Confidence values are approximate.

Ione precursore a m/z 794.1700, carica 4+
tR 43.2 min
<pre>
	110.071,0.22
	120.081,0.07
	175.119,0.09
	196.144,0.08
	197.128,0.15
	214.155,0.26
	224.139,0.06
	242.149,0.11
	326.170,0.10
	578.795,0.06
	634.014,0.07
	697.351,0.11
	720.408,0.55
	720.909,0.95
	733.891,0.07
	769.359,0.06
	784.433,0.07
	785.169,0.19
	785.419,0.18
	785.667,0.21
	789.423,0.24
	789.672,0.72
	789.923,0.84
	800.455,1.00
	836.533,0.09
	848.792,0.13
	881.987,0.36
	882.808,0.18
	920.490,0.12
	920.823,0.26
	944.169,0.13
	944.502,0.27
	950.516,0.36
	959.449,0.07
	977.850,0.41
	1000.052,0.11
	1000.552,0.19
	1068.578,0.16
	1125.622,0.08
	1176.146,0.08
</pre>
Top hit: QLTAN(deam)TGHTIHVHYPGNRQPNPPLILQR (moderate, 80%); alternatively QLTANTGHTIHVHYPGNRQPNPPLILQR via the M+1 peak (very low, 5%); alternatively other (very low, 15%)
The extra dalton could be deamidation or an isotope peak.
From protein: E3 ubiquitin-protein ligase HUWE1 (HUWE1, Q7Z6Z7)
Assigned peaks for the leading candidate:
y1: 175.119
y7: 836.533
y14++: 800.455
y15++: 881.987
y16++: 950.516
y16+++: 634.014
y17++: 1000.052
y18++: 1068.578
y22+++: 848.792
y24+++: 920.823
y25+++: 944.502
y26++++: 733.891
b2: 242.149
b2-H2O: 224.139
b3-NH3: 326.170
b13-H2O++: 697.351
a2: 214.155
parent-H2O++++: 789.672
parent-NH3++++: 789.923
imm. H: 110.071
y17++ 13C: 1000.552

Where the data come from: The biological source of the sample is Homo sapiens. Conditions of this sample: strain: HEK293; material: cells; method: SILAC labelling; fraction: 13. The proteins were cleaved with trypsin. Fragmentation was done with HCD.